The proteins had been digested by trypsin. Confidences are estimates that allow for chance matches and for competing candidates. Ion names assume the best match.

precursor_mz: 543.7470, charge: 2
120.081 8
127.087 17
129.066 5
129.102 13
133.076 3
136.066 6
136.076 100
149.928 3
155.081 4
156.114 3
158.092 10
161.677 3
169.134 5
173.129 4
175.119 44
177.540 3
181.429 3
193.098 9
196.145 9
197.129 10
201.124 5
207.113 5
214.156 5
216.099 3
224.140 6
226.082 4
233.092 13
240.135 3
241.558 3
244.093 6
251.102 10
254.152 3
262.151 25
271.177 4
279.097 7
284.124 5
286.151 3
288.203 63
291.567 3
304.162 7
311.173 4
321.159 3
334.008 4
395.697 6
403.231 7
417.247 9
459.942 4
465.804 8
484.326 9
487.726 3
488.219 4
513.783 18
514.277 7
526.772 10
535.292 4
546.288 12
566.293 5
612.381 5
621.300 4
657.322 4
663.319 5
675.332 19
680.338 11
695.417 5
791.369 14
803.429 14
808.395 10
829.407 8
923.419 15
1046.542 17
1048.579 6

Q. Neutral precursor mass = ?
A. 1085.479 Da, the result of (m/z minus 1.00728) times 2.

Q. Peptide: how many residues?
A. Residues: 8.

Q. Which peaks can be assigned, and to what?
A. 136.076 (immonium Y); 288.203 (y2); 175.119 (y1); 923.419 (y7); 791.369 (y6-NH3); 680.338 (y5); 808.395 (y6); 158.092 (y1-NH3); 251.102 (a2); 403.231 (y3); 279.097 (b2); 395.697 (y6-H2O^2); 244.093 (internal DQ); 566.293 (y4); 271.177 (y2-NH3); 216.099 (internal DQ-CO)

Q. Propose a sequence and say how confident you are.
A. YDQNYDLR
Probability correct: 0.99

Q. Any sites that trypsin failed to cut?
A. None were missed.

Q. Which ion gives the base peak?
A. The annotation at m/z 136.076 is immonium Y, which stands for the immonium ion of tyrosine.